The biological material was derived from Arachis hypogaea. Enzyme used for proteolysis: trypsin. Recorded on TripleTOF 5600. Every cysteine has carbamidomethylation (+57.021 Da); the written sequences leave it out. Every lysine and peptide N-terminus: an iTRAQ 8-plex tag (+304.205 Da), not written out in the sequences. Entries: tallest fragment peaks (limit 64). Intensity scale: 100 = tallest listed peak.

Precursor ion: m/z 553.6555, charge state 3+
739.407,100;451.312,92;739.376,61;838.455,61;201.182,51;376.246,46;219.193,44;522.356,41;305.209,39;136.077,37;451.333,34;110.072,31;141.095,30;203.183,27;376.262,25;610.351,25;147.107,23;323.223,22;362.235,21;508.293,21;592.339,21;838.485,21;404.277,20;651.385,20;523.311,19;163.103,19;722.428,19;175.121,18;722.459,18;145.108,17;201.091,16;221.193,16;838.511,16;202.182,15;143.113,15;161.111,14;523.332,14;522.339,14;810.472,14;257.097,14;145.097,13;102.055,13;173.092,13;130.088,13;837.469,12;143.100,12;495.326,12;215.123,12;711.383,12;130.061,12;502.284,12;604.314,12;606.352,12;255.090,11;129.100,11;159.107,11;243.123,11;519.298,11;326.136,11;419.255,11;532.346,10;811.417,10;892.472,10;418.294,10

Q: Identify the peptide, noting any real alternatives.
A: AFSEVVAEAK, confident

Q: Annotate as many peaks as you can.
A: 102.055 imm. E | 305.209 tag ion | 376.246 b1 | 451.312 y1 | 495.326 a2 | 522.356 y2 | 523.311 b2 | 592.339 b3-H2O | 610.351 b3 | 651.385 y3 | 722.428 y4 | 739.407 b4 | 838.455 b5

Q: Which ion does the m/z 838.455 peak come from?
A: m/z 838.455: b5, the first 5 residues (AFSEV), charge 1+.

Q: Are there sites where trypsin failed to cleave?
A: No missed cleavages.